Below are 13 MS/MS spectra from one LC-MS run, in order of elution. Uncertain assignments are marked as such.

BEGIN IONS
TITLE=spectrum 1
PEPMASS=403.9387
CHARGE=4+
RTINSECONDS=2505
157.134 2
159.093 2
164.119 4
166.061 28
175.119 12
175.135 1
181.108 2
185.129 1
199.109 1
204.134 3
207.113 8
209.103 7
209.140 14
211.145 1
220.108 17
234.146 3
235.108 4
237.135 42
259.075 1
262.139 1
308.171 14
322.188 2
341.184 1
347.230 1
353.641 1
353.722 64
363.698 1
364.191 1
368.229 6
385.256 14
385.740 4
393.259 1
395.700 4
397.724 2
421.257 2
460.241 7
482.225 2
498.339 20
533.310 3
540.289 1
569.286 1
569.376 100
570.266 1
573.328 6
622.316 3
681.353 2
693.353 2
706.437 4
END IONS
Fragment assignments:
204.134,y2
341.184,y6 2+
397.724,y7 2+
482.225,y4
681.353,y6
Suggested sequence: KDDTDDEIAKYDGK - high, 90%
Elemental formula: C67H105N17O29
Cleavages seen: 4 of 13
From protein: Calnexin (Canx, P35564)
Neutral mass: 1611.726 Da

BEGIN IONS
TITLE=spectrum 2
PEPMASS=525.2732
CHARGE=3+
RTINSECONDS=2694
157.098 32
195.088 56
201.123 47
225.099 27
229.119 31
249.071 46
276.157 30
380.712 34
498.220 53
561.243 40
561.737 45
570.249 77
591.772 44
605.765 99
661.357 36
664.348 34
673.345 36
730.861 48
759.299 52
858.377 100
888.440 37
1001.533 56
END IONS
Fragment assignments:
201.123,a2
229.119,b2
276.157,y2
664.348,y11-H2O 2+
673.345,y11 2+
730.861,y12 2+
888.440,y7
1001.533,y8
Suggested sequence: IDSEKLQNEQLEK - high, 90%
Elemental formula: C66H112N18O26
Cleavages seen: 5 of 12
From protein: Nucleoprotein TPR (Tpr, F6ZDS4)
Neutral mass: 1572.798 Da

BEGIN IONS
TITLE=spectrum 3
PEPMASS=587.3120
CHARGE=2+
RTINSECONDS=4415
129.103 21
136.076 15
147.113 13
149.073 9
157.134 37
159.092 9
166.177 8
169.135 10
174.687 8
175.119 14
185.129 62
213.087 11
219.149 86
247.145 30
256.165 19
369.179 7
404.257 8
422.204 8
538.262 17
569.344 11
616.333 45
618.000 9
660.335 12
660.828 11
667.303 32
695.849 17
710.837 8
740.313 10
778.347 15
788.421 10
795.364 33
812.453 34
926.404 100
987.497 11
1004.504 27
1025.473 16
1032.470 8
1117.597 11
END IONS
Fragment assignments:
129.103,y1-H2O
147.113,y1
219.149,a2
247.145,b2
369.179,internal VPDG
616.333,y6
812.453,y8
Suggested sequence: VFDPVPDGVTK - high, 90%
Elemental formula: C54H84N12O17
Cleavages seen: 4 of 10
From protein: ATP-dependent RNA helicase A (Dhx9, O70133)
Neutral mass: 1172.609 Da
Probable co-eluting peptide: FVMQEEFSR [z=2] - y1 175.119, y4 538.262, y5 667.303, y6 795.364, y7 926.404, y8 1025.473

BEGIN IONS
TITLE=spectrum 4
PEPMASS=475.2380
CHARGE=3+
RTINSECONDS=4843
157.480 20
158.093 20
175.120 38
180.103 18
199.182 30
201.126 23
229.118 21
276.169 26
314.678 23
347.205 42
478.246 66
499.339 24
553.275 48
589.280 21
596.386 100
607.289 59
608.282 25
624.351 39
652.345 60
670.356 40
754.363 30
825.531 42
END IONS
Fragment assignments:
158.093,y1-NH3
175.120,y1
201.126,internal EV-CO
229.118,internal EV
276.169,y2
347.205,y3
478.246,y4
553.275,b5-H2O
589.280,y5-H2O
607.289,y5
652.345,b6-H2O
670.356,b6
754.363,y6
Suggested sequence: EGVREVFEMATR - very high, 99%
Elemental formula: C60H98N18O20S
Cleavages seen: 6 of 11
From protein: Rho-related GTP-binding protein RhoC (Rhoc, Q62159)
Neutral mass: 1422.692 Da

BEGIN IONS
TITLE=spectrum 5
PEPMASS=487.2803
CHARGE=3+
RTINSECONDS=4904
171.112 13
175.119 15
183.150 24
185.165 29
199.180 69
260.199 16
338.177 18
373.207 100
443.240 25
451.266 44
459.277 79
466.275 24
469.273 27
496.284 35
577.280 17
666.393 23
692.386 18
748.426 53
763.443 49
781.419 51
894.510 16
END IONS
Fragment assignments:
338.177,b3-H2O
451.266,b4-H2O
466.275,y3
469.273,b4
496.284,y8 2+
666.393,y5
781.419,y6
894.510,y7
Suggested sequence: QQVLPLDSIYRK - high, 90%
Elemental formula: C66H110N18O19
Cleavages seen: 5 of 11
From protein: Structural maintenance of chromosomes flexible hinge domain-containing protein 1 (Smchd1, Q6P5D8)
Neutral mass: 1458.819 Da

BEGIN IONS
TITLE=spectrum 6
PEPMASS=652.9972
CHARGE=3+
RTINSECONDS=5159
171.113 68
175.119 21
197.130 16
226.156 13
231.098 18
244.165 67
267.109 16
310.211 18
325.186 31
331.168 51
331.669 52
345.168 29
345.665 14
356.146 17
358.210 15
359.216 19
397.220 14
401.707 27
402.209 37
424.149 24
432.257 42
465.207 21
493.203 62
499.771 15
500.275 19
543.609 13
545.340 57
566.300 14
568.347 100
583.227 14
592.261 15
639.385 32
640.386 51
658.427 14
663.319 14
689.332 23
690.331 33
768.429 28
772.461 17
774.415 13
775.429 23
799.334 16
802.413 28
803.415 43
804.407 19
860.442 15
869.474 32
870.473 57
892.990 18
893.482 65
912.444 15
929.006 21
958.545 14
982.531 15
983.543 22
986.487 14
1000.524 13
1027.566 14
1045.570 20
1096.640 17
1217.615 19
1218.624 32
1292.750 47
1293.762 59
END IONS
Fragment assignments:
175.119,y1
358.210,y3-NH3
432.257,y4
545.340,y5
583.227,b5-H2O
658.427,y6
772.461,y7
799.334,b7
958.545,y9
1027.566,y10-H2O
1045.570,y10
Suggested sequence: EGYHNPTISGENLIGLSR - high, 90%
Elemental formula: C84H133N25O29
Cleavages seen: 8 of 17
From protein: General transcription factor 3C polypeptide 5 (Gtf3c5, Q8R2T8)
Neutral mass: 1955.970 Da
Probable co-eluting peptide: VAPEEHPVLLTEAPLNPK [z=3] - b2 171.113, y2 244.165, y5 568.347, y6 639.385, y7 768.429, y8 869.474

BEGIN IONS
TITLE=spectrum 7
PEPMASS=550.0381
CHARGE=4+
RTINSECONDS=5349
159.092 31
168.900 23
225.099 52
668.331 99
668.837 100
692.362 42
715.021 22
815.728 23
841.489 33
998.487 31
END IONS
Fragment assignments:
225.099,b2
668.331,b11 2+
668.837,b11 2+ 13C
692.362,y6
Suggested sequence: SHIQQLRVEEDVASDLVMK - low, 60%
Neutral mass: 2196.123 Da

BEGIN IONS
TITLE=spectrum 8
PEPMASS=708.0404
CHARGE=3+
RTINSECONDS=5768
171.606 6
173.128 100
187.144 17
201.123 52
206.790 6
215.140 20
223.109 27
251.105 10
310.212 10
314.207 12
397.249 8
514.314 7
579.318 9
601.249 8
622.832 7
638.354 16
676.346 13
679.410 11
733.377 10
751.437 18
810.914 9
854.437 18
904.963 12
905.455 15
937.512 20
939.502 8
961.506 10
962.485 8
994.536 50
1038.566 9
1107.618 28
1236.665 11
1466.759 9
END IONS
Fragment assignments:
173.128,a2
187.144,internal LT-CO
201.123,b2
215.140,internal LT
314.207,b3
397.249,b4-H2O
679.410,y6
733.377,y14 2+
854.437,y16 2+
904.963,y17 2+
937.512,y9
961.506,y18 2+
994.536,y10
1107.618,y11
1236.665,y12
Suggested sequence: SLLTLEDNELGSGNFGTVKK - high, 90%
Elemental formula: C92H152N24O33
Cleavages seen: 9 of 19
From protein: Tyrosine-protein kinase SYK (Syk, P48025)
Neutral mass: 2121.099 Da

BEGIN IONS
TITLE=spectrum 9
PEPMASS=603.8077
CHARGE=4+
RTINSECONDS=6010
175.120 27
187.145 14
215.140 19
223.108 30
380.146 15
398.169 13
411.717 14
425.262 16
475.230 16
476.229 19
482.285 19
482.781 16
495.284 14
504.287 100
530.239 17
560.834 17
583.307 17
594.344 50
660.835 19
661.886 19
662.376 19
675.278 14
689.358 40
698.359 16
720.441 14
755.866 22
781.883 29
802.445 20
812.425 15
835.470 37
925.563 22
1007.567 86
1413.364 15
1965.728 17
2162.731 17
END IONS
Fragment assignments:
175.120,y1
425.262,y3
495.284,y8-H2O 2+
504.287,y8 2+
560.834,y9 2+
661.886,y11 2+
1007.567,y8
Suggested sequence: GSAPSDM(ox)LDSLTTIPELKDHLR - low, 60%
Neutral mass: 2411.202 Da

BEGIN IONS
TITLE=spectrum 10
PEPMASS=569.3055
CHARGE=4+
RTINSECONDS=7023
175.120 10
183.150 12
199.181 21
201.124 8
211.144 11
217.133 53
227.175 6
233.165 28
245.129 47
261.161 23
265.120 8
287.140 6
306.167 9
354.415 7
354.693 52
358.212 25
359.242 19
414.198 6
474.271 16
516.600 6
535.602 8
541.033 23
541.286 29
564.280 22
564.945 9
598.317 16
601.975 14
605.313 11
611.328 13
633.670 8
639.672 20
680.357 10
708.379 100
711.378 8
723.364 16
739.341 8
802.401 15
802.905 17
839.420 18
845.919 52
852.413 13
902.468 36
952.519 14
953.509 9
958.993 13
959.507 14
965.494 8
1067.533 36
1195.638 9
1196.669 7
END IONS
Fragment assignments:
175.120,y1
183.150,a2
199.181,internal LL-CO
201.124,internal LS
211.144,b2
217.133,internal PF-CO
227.175,internal LL
233.165,internal FL-CO
245.129,internal PF
261.161,internal FL
306.167,y5 2+
354.693,y6 2+
358.212,b3
359.242,y3
474.271,y4
541.033,y19 4+
541.286,y19 4+ 13C
564.280,y15 3+
598.317,y10 2+
601.975,y16 3+
611.328,y5
639.672,y17 3+
708.379,y6
723.364,y12 2+
802.401,y14 2+
802.905,y14 2+ 13C
839.420,y7
845.919,y15 2+
902.468,y16 2+
952.519,y8
958.993,y17 2+
1067.533,y9
1195.638,y10
Suggested sequence: IPFLLSGTSYKDLMPHDLAR - very high, 99%
Elemental formula: C104H164N26O29S
Cleavages seen: 16 of 19
From protein: Trifunctional enzyme subunit beta, mitochondrial (Hadhb, Q99JY0)
Neutral mass: 2273.193 Da

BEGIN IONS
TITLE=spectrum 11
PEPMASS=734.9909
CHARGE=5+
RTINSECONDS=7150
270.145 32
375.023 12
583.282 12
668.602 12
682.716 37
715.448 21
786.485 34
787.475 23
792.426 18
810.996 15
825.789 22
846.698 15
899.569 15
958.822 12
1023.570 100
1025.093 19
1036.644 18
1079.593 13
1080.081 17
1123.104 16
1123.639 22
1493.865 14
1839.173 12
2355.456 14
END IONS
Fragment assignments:
270.145,b3-H2O
682.716,y18 3+
715.448,y6
786.485,y7
899.569,y8
1023.570,y18 2+
1036.644,y9
1123.104,y20 2+
Suggested sequence: SSLATMAHAQSLVEAQPNVDKLVEDHLAVQSLIR - low, 60%
Neutral mass: 3669.918 Da

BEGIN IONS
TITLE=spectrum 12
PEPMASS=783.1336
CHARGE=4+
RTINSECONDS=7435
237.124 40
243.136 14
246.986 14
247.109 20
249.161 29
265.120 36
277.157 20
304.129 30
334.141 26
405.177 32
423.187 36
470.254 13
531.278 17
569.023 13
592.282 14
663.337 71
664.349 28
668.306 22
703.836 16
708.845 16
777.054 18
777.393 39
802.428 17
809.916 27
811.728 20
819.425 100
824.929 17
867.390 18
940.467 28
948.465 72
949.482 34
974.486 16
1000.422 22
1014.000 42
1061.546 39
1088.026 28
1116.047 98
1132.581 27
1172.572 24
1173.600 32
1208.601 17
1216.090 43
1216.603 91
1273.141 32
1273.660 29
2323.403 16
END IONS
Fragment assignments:
237.124,internal YT-CO
247.109,internal YT-H2O
265.120,internal YT
304.129,b3-H2O
405.177,b4-H2O
423.187,b4
531.278,y9 2+
663.337,y5
819.425,y7
940.467,y16 2+
948.465,y8
1014.000,y17 2+
1061.546,y9
1116.047,y19 2+
1132.581,y10
1172.572,y20 2+
1216.090,y21 2+
Suggested sequence: ASYTYLSLGFFFDRDDVALEGVGHFFR - high, 90%
Elemental formula: C148H205N35O41
Cleavages seen: 11 of 26
Neutral mass: 3128.505 Da

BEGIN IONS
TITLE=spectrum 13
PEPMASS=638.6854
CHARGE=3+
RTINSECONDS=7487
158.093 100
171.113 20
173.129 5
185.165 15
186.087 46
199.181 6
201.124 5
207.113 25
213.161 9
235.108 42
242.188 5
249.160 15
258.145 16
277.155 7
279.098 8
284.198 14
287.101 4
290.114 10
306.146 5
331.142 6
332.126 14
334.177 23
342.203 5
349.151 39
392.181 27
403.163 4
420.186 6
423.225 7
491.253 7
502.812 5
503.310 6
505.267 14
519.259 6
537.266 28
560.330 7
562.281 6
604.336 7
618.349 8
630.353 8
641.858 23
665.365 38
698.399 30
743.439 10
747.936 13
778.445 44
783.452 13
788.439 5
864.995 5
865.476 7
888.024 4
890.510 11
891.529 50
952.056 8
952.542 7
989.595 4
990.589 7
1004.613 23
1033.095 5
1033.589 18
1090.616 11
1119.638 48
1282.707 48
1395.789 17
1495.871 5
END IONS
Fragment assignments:
158.093,a2
171.113,internal AV
185.165,internal VL-CO
186.087,b2
207.113,internal AY-CO
213.161,internal VL
235.108,internal AY
242.188,internal LK
249.160,internal LY-CO
258.145,y2-H2O
277.155,internal LY
279.098,internal YD
284.198,internal AVL
306.146,internal AYA
331.142,b3-H2O
332.126,b3-NH3
334.177,internal YAV
342.203,internal DII
349.151,b3
392.181,internal LYD
403.163,b4-NH3
420.186,b4
423.225,y3
491.253,internal VLYD
502.812,y8 2+
503.310,y8 2+ 13C
505.267,internal LYDI
519.259,b5
537.266,y4
560.330,y9 2+
641.858,y10 2+
665.365,y5
698.399,y11 2+
747.936,y12 2+
778.445,y6
783.452,y13 2+
864.995,y14 2+
891.529,y7
1004.613,y8
1119.638,y9
1282.707,y10
1395.789,y11
Suggested sequence: NAYAVLYDIILKNFEK - very high, 99%
Elemental formula: C91H140N20O25
Cleavages seen: 12 of 15
From protein: Proteasome activator complex subunit 1 (Psme1, P97371)
Neutral mass: 1913.034 Da

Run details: Sample from Mus musculus. Proteolysis: trypsin. Instrument: Orbitrap Exploris 480; fragmentation: HCD.